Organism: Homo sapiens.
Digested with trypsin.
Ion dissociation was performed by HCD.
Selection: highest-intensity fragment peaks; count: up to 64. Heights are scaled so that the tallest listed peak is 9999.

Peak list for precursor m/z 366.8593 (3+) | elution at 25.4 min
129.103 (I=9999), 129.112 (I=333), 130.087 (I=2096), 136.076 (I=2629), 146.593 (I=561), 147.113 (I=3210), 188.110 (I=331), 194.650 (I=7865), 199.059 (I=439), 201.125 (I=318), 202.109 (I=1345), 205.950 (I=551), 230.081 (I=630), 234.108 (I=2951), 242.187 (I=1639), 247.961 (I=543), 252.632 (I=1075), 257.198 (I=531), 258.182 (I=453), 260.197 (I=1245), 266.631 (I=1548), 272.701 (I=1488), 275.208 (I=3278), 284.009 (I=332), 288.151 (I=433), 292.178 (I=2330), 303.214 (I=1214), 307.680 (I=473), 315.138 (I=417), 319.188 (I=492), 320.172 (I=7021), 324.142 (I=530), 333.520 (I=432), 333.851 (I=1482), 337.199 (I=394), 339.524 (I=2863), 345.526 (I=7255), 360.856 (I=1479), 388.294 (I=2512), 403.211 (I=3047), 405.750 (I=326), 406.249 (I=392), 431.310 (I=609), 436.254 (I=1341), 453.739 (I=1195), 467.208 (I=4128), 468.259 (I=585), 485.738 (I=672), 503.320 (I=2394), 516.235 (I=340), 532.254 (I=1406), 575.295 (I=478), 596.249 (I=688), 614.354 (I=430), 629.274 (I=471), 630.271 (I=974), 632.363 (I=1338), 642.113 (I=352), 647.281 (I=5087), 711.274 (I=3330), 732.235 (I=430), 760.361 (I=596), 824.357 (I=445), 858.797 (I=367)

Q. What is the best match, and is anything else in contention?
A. RYM[Oxidation]EDLKK, probability 0.99

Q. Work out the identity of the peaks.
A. y1-H2O at 129.103; y3++ at 194.650; parent-CH4SO+++ at 345.526; b2 at 320.172; b5-CH4SO at 647.281; b3 at 467.208; b5 at 711.274; y2 at 275.208; y1 at 147.113; b3-CH4SO at 403.211; b3++ at 234.108; immonium Y at 136.076; y3 at 388.294; y4 at 503.320; a2 at 292.178; y1-NH3 at 130.087; int LK at 242.187; parent-H2O+++ at 360.856; b4-CH4SO at 532.254; y5 at 632.363; b4 at 596.249; b6-CH4SO at 760.361; y2-H2O at 257.198; y5-H2O++ at 307.680; y2-NH3 at 258.182; b6 at 824.357; y5-H2O at 614.354; a1 at 129.112

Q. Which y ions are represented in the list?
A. y1, y2, y3, y4 and y5.

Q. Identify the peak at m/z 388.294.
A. Identity of m/z 388.294: y3 - the last 3 residues (LKK), charge 1+.

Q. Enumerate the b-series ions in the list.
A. b2, b3, b4, b5 and b6.